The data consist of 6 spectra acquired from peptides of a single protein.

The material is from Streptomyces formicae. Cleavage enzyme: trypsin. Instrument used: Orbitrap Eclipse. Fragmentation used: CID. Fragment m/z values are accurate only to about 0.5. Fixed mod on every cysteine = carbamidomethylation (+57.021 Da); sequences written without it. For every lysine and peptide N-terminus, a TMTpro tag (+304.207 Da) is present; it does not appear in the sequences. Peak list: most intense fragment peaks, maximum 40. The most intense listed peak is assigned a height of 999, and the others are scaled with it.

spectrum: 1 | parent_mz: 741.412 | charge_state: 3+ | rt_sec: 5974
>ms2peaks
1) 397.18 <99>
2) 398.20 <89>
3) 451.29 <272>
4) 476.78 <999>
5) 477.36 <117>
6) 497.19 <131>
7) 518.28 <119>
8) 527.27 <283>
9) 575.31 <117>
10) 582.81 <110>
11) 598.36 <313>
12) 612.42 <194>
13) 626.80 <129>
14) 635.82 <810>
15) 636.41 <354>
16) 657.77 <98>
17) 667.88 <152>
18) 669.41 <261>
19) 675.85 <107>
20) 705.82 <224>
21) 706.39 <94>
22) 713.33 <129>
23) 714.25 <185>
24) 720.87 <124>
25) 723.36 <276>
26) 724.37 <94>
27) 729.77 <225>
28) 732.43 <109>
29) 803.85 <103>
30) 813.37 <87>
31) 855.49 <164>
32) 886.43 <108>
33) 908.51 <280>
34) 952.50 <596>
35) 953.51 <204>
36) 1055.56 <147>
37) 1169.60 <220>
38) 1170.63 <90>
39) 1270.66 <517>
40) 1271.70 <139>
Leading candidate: LVEYVFNTPWAM[Oxidation]K (prob. 99%)
Annotation:
* 476.78 = y_5(2+)
* 635.82 = b_8(2+)
* 952.50 = y_5
* 1270.66 = b_8
* 598.36 = y_2
* 527.27 = y_6(2+)
* 908.51 = b_5
* 451.29 = y_1
* 669.41 = y_3
* 1169.60 = b_7
* 953.51 = y_5 iso1
* 855.49 = y_4
* 1055.56 = b_6
* 1271.70 = b_8 iso1
* 626.80 = b_8-H2O(2+)
* 518.28 = y_6-H2O(2+)
* 575.31 = y_7-H2O(2+)
* 886.43 = b_12(2+)
* 657.77 = y_8(2+)
* 1170.63 = b_7 iso1
* 813.37 = b_11(2+)

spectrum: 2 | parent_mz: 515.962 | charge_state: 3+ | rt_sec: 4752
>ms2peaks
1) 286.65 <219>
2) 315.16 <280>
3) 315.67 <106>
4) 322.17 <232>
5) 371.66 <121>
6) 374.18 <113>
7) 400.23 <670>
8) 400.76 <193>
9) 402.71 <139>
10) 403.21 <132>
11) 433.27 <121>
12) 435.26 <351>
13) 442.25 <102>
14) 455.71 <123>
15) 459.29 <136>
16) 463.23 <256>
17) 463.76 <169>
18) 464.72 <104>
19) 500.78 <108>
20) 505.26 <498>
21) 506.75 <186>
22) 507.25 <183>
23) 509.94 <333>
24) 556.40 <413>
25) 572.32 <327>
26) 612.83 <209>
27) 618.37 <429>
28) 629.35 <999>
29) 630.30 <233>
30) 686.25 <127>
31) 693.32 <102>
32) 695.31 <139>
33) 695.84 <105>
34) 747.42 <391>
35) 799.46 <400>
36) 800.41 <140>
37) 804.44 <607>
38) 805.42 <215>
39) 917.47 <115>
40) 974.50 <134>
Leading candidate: AELEGLGHIFR (prob. 99%)
Annotation:
* 629.35 = y_5
* 400.23 = y_7(2+)
* 804.44 = b_5
* 505.26 = b_2
* 618.37 = b_3
* 556.40 = b_8(2+)
* 799.46 = y_7
* 747.42 = b_4
* 435.26 = y_3
* 509.94 = parent-H2O(3+)
* 572.32 = y_4
* 315.16 = y_5(2+)
* 630.30 = y_5 iso1
* 322.17 = y_2
* 286.65 = y_4(2+)
* 805.42 = b_5 iso1
* 612.83 = b_9(2+)
* 800.41 = y_7 iso1
* 402.71 = b_5(2+)
* 459.29 = b_6(2+)
* 974.50 = b_7
* 686.25 = b_10(2+)
* 455.71 = y_8-H2O(2+)
* 371.66 = y_6(2+)
* 917.47 = b_6

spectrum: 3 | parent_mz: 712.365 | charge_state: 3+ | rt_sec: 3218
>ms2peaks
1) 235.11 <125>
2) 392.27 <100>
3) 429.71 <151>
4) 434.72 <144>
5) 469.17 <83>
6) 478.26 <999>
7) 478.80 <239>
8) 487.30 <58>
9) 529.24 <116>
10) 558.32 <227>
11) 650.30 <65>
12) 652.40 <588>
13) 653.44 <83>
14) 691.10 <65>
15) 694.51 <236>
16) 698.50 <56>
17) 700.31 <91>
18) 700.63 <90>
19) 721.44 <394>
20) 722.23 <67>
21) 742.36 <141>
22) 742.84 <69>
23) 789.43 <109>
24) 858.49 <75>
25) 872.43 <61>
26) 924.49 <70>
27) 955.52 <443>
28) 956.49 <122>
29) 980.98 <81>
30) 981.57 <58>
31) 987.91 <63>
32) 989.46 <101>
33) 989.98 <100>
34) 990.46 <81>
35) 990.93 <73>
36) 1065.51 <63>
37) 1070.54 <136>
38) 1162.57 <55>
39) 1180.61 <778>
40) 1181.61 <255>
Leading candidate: SPYPSTQDPHYAQALR (prob. 99%)
Annotation:
* 478.26 = y_8(2+)
* 1180.61 = b_8
* 652.40 = b_3
* 955.52 = y_8
* 721.44 = y_6
* 1181.61 = b_8 iso1
* 558.32 = y_5
* 429.71 = y_7(2+)
* 742.36 = y_13(2+)
* 1070.54 = y_9
* 956.49 = y_8 iso1
* 789.43 = b_11(2+)
* 392.27 = b_1
* 653.44 = b_3 iso1
* 980.98 = b_15(2+)
* 858.49 = y_7
* 924.49 = b_14(2+)
* 650.30 = y_11(2+)
* 1065.51 = b_7
* 872.43 = y_15(2+)
* 487.30 = y_4
* 1162.57 = b_8-H2O

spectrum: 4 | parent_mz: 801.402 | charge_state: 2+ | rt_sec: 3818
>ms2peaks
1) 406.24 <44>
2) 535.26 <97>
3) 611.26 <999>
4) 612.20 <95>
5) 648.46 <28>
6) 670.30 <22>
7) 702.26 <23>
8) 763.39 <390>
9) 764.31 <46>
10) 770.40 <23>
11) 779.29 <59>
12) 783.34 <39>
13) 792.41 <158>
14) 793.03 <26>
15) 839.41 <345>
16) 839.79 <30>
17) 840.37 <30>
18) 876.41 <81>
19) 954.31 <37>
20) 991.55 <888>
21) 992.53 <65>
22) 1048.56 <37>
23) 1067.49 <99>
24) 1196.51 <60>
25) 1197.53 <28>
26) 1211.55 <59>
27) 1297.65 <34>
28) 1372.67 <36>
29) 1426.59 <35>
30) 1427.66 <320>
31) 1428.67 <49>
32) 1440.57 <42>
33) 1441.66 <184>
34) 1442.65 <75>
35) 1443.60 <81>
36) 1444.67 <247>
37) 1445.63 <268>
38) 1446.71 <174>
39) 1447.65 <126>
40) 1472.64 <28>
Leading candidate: TELDLDGYTDR (prob. 99%)
Annotation:
* 611.26 = y_5
* 991.55 = b_6
* 763.39 = b_4
* 839.41 = y_7
* 1427.66 = b_10
* 792.41 = parent-H2O(2+)
* 1067.49 = y_9
* 535.26 = b_2
* 612.20 = y_5 iso1
* 876.41 = b_5
* 992.53 = b_6 iso1
* 1196.51 = y_10
* 1211.55 = b_8
* 1428.67 = b_10 iso1
* 764.31 = b_4 iso1
* 406.24 = b_1
* 954.31 = y_8
* 1048.56 = b_7
* 1197.53 = y_10 iso1
* 648.46 = b_3

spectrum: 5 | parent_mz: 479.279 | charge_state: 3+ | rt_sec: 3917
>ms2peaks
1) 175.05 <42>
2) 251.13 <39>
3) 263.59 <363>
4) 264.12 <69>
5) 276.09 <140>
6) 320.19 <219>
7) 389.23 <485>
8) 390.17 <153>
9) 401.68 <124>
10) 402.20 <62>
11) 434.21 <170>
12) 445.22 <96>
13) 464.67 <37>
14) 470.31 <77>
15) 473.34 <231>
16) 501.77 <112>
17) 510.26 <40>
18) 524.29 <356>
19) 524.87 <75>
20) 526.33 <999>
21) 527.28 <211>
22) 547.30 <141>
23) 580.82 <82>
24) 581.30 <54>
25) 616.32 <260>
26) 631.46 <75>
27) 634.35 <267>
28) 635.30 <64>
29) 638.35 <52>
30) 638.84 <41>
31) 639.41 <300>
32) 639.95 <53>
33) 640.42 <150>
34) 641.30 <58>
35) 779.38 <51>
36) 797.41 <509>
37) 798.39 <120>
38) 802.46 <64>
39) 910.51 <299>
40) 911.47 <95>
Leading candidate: EISYLHLTR (prob. 99%)
Annotation:
* 526.33 = y_4
* 797.41 = b_4
* 389.23 = y_3
* 263.59 = y_4(2+)
* 524.29 = b_6(2+)
* 639.41 = y_5
* 910.51 = b_5
* 634.35 = b_3
* 616.32 = b_3-H2O
* 473.34 = parent-H2O(3+)
* 320.19 = y_5(2+)
* 527.28 = y_4 iso1
* 434.21 = b_1
* 390.17 = y_3 iso1
* 547.30 = b_2
* 276.09 = y_2
* 401.68 = y_6(2+)
* 798.39 = b_4 iso1
* 501.77 = y_8(2+)
* 445.22 = y_7(2+)
* 911.47 = b_5 iso1
* 580.82 = b_7(2+)
* 631.46 = b_8(2+)
* 635.30 = b_3 iso1
* 802.46 = y_6
* 779.38 = b_4-H2O
* 175.05 = y_1

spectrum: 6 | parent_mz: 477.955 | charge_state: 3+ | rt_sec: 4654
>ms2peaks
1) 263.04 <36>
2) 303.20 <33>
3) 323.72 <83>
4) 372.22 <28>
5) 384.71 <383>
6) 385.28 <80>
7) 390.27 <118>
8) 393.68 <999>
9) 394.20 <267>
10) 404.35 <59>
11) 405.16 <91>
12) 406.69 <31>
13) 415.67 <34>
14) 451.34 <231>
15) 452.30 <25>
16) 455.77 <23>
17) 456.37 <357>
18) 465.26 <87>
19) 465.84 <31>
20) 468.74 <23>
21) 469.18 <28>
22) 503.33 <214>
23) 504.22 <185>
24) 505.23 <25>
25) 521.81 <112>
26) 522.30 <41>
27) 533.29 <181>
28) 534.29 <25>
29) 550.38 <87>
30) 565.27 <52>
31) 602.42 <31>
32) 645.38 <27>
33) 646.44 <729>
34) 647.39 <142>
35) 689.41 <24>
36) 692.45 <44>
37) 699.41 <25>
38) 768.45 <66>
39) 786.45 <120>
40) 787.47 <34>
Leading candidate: DLLPSVISQR (prob. 99%)
Annotation:
* 393.68 = y_7(2+)
* 646.44 = b_3
* 384.71 = y_7-H2O(2+)
* 456.37 = b_6-H2O(2+)
* 503.33 = y_4
* 533.29 = b_2
* 647.39 = b_3 iso1
* 786.45 = y_7
* 390.27 = y_3
* 521.81 = b_7(2+)
* 465.26 = b_6(2+)
* 323.72 = b_3(2+)
* 768.45 = y_7-H2O
* 787.47 = y_7 iso1
* 303.20 = y_2
* 602.42 = y_5
* 534.29 = b_2 iso1
* 689.41 = y_6

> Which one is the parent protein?
asparagine synthase (glutamine-hydrolyzing) (KY5_0589c, A0A291Q285).

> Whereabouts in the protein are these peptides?
AELEGLGHIFR (89-99), TELDLDGYTDR (428-438), EISYLHLTR (462-470), LVEYVFNTPWAMK (499-511), DLLPSVISQR (527-536), SPYPSTQDPHYAQALR (539-554).

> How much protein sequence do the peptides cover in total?
11%, that is 70 of 612 residues.